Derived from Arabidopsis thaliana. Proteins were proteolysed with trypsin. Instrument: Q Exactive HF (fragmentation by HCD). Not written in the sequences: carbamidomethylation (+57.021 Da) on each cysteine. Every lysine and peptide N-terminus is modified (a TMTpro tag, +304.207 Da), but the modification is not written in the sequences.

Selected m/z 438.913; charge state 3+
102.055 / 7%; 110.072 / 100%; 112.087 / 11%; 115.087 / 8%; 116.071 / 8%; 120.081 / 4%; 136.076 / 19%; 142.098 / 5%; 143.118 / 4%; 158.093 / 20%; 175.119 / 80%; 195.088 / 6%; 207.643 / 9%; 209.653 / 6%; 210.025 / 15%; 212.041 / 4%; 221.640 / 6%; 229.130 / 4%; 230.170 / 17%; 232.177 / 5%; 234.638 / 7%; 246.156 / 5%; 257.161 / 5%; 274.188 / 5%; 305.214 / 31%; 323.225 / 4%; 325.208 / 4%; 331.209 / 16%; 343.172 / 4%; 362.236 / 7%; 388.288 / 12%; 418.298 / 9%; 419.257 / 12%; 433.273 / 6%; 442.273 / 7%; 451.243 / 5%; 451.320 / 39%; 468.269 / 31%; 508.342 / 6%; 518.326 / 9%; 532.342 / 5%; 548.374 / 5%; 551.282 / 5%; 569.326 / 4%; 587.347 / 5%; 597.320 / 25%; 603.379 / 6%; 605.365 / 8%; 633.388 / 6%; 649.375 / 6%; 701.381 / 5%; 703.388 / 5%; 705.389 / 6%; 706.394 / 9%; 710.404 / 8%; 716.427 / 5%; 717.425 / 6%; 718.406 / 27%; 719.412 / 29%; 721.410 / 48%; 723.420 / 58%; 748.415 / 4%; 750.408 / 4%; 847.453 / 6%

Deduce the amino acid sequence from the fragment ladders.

The precursor m/z of 438.913 at charge 3+ translates to a neutral mass of 1313.717 Da.

y ladder, read from the C-terminal end, beginning with water plus a proton (19.018):
y1 175.119: +156.101 = R
y2 274.188: +99.069 = V
y3 331.209: +57.021 = G
y 718.406: +387.197 = a stretch that the mass alone does not identify
MH+ - last y ion: 596.32 = perhaps E + Y, after taking off the terminal +304.21 (order unknown)

Reading the b ions from the N-terminus, with a proton (1.007) as the start:
b2 597.320: +596.313 = perhaps E + Y, after taking off the terminal +304.21 (order unknown)
b3 710.404: +113.084 = L/I

Joining the ladders at b 710.404 and y 331.209: 274.12 = tentatively H + H

Putting the steps together: {596.313}L{274.12}GVR. This is not a full sequence. Any L could be I.

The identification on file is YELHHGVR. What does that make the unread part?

Gap 596.313 -> (+304.21)-YE (596.313)
Gap 274.12 -> HH (274.118)
Whole peptide: calculated 1313.717 Da, measured 1313.717.

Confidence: almost certain
Assignments:
y1: 175.119
y2: 274.188
y3: 331.209
y4++: 234.638
y6: 718.406
b2: 597.320
b3: 710.404
y1-NH3: 158.093
y2-NH3: 257.161
y4-NH3: 451.243
y6-NH3: 701.381
a2: 569.326
HG internal: 195.088
imm E: 102.055
imm H: 110.072
imm R-NH3: 112.087
imm Y: 136.076
tag ion: 305.214